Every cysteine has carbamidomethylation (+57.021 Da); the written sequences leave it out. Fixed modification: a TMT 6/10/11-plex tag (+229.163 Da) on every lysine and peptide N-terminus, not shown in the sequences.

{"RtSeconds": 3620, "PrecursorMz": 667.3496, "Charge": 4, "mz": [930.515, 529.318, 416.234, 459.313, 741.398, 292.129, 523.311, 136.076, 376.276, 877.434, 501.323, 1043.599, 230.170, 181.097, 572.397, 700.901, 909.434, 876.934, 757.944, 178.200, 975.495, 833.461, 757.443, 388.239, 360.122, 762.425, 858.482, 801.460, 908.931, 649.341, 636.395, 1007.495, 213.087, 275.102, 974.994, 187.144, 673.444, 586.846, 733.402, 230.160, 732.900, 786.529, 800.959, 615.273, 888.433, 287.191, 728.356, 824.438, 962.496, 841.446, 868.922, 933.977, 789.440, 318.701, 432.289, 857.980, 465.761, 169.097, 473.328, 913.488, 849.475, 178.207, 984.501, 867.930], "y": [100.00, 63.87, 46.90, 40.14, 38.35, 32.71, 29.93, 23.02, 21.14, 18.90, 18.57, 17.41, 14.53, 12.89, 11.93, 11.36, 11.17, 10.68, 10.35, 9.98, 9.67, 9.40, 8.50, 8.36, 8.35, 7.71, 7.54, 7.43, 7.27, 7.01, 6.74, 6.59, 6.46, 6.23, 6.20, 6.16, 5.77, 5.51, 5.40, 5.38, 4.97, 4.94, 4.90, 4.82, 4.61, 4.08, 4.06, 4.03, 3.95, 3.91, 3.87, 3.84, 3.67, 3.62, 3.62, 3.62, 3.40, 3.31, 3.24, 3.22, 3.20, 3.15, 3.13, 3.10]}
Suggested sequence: GEIPDM[+15.9949]NSILDRDDLTIM[+15.9949]K 0.99
Formula: C107[13C]8H194N26[15N]2O39S2; Precursor error: -0.6 ppm; Cleavages seen: 11 of 18; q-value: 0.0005; Taxon: Mus musculus; Measured neutral mass: 2665.369 Da; Order not fixed by the main ion series: P4-D5, N7-S8, L10-D14, L15-T16
Explained peaks:
230.170 → tag ion
287.191 → b1
318.701 → y3++
360.122 → int. PDM[+15.9949]
376.276 → y1
388.239 → a2
416.234 → b2
459.313 → y2-CH4SO
501.323 → a3
523.311 → y2
529.318 → b3
572.397 → y3-CH4SO
636.395 → y3
673.444 → y4-CH4SO
700.901 → y10-CH4SO++
732.900 → y10++
733.402 → y10++ M+1
741.398 → b5
757.443 → y11-CH4SO++
757.944 → y11-CH4SO++ M+1
786.529 → y5-CH4SO
789.440 → y11++
824.438 → y12-NH3++
888.433 → b6
908.931 → b14++
909.434 → b14++ M+1

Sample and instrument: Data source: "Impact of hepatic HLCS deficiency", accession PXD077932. The sample analysed here came from Mus musculus. Recorded for this sample: run type: fraction series; material: liver; genotype: Hlcs floxed; time: 24 h fasted; tmt mix: eGFP-injected control and iCre-injected Hlcs liver knockout; fraction: 15. Protease for the digest: trypsin. Note that the data were acquired on Orbitrap Fusion Lumos with HCD fragmentation.